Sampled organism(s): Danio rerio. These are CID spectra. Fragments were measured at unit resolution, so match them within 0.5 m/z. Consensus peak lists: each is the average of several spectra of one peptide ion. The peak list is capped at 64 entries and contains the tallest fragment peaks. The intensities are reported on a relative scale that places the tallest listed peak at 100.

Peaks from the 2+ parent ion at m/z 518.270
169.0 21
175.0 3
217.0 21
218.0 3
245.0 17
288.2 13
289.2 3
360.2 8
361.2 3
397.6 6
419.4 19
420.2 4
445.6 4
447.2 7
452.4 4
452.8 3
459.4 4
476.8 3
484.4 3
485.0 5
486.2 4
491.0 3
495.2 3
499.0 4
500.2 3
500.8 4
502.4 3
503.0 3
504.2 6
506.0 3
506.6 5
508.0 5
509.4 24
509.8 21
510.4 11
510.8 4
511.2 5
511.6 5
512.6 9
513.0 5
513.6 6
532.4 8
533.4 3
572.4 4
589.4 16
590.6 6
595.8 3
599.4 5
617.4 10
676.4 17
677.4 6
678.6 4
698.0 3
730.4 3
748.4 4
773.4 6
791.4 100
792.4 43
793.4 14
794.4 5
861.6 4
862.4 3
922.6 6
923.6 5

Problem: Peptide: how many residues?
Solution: 9 amino acid residues.

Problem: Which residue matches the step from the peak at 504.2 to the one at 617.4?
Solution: It works out to 113.2, which fits leucine or isoleucine (L/I) (residue mass 113.1).

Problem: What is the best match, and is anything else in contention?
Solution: LMDSGLMLR
Match confidence: 0.99
Could also be: none found

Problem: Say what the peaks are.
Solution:
- 245.0: b2
- 288.2: y2
- 360.2: b3
- 361.2: b3 iso1
- 419.4: y3
- 420.2: y3 iso1
- 447.2: b4
- 504.2: b5
- 509.4: precursor-H2O 2+
- 532.4: y4
- 533.4: y4 iso1
- 572.4: y5-NH3
- 589.4: y5
- 590.6: y5 iso1
- 599.4: b6-H2O
- 617.4: b6
- 676.4: y6
- 677.4: y6 iso1
- 730.4: b7-H2O
- 748.4: b7
- 773.4: y7-H2O
- 791.4: y7
- 792.4: y7 iso1

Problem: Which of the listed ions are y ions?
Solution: y2, y3, y4, y5, y6 and y7.

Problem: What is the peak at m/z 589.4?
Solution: m/z: 589.4 | Ion: y5 | Description: the last 5 residues (GLMLR), charge 1+

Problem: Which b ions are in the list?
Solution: b2, b3, b4, b5, b6 and b7.